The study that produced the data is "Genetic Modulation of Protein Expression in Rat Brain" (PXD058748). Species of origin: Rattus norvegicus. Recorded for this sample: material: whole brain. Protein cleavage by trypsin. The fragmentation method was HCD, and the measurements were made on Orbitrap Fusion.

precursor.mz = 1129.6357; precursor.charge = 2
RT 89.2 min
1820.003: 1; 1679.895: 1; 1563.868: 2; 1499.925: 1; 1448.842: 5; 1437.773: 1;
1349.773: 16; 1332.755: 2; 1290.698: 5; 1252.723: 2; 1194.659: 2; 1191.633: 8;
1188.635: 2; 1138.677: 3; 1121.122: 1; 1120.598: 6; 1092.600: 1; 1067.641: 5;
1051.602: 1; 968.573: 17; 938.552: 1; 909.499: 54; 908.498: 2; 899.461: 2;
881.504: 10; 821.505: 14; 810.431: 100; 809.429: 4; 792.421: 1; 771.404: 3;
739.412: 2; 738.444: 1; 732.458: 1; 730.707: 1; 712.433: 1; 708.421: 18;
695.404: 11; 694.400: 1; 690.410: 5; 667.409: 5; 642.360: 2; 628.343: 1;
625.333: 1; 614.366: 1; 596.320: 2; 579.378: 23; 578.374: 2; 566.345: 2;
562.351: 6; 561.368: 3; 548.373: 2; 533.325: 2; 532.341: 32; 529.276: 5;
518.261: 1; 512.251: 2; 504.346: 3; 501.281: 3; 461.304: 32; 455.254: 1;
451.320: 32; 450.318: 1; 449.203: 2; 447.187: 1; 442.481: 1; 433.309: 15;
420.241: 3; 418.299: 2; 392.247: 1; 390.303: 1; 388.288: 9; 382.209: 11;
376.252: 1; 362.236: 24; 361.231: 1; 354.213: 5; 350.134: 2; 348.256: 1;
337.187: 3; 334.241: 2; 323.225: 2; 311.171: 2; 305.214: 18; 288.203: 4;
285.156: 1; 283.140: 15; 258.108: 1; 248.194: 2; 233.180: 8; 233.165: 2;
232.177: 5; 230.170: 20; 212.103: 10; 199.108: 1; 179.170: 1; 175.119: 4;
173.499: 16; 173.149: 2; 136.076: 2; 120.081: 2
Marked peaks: 810.431 [b(5)] | 909.499 [b(6)] | 532.341 [b(3)] | 451.320 [y(1)] | 461.304 [b(2)] | 362.236 [b(1)] | 579.378 [y(2)] | 708.421 [y(3)] | 305.214 [intact tag] | 968.573 [y(5)] | 1349.773 [y(9)] | 283.140 [int. PNA] | 433.309 [a(2)] | 821.505 [y(4)] | 695.404 [b(4)] | 382.209 [int. VPNA] | 212.103 [int. PN] | 881.504 [a(6)] | 1191.633 [b(9)] | 1120.598 [b(8)] | 562.351 [y(2)-NH3] | 690.410 [y(3)-H2O] | 1290.698 [b(10)] | 1067.641 [y(6)] | 667.409 [a(4)] | 1448.842 [y(10)] | 529.276 [int. PNAVF] | 1138.677 [y(7)] | 561.368 [y(2)-H2O] | 504.346 [a(3)] | 642.360 [int. PNAVFL] | 120.081 [F immonium] | 449.203 [int. VAYD] | 334.241 [a(1)] | 350.134 [int. AYD] | 1332.755 [y(9)-NH3] | 1252.723 [y(8)] | 136.076 [Y immonium] | 311.171 [int. VPN] | 1563.868 [y(11)] | 1092.600 [a(8)] | 1121.122 [precursor-NH3++] | 258.108 [int. EQ] | 285.156 [int. NAV] | 1437.773 [b(11)] | 792.421 [b(5)-H2O] | 1679.895 [b(13)] | 518.261 [int. FLEQ]
Sequence: (tmtpro)-GVAYDVPNAVFLEQK(tmtpro)
Probability: 99%
Modifications: a TMTpro tag on the N-terminus and a TMTpro tag on K15
Formula: C92[13C]14H166N20[15N]4O29
Theoretical neutral mass: 2257.2604 Da
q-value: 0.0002
Protein: Lanosterol 14-alpha demethylase (Cyp51a1, Q64654)
Taxon: Rattus norvegicus